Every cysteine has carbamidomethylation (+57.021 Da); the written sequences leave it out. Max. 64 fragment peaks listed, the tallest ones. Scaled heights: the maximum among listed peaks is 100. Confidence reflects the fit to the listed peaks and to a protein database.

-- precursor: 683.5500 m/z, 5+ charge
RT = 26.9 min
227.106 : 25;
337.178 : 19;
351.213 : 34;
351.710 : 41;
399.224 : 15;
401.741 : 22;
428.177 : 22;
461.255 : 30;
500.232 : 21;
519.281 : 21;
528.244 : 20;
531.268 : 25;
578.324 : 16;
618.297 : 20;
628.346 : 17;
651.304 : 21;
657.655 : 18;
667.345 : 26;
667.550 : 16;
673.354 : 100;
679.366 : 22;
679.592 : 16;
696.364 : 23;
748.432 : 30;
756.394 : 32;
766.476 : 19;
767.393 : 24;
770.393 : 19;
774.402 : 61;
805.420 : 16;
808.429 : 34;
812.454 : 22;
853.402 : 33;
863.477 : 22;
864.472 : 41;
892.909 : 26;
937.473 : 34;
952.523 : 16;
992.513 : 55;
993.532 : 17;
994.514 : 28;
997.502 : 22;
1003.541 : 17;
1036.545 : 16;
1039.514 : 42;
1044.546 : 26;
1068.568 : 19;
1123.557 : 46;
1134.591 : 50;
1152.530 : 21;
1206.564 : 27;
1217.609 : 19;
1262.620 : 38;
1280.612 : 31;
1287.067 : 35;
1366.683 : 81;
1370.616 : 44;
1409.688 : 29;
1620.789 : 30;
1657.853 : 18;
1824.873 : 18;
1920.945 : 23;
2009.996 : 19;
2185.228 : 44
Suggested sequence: SKRM[+15.9949]PITYDNGFLFIHTDKPVYTPDQSVK
ID confidence: good, 90%
Modifications: oxidation on M4 | Molecular formula: C155H237N39O46S | Precursor error: +0.3 ppm | Matched intensity: 26% | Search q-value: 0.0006 | From protein: Complement C5 (C5, P01031) | Location: 114-142 | Order not fixed by the main ion series: S1-M4, P5-Y8, D9-F12, I15-P20, P24-K29
Annotated peaks:
* 673.354 = y6
* 337.178 = y6++
* 774.402 = y7
* 937.473 = y8
* 1036.545 = y9
* 864.472 = y15++
* 994.514 = y17++
* 519.281 = b4
* 993.532 = b8
* 770.393 = b13++
* 756.394 = y7-H2O
* 812.454 = b7-H2O
* 1262.620 = b11-NH3
* 1409.688 = b12-NH3

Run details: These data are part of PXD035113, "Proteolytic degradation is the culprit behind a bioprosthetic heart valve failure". organism=Homo sapiens. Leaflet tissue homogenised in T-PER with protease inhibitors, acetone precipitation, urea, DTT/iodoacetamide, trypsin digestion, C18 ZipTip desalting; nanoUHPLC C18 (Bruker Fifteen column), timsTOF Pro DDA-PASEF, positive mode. Digestion: trypsin.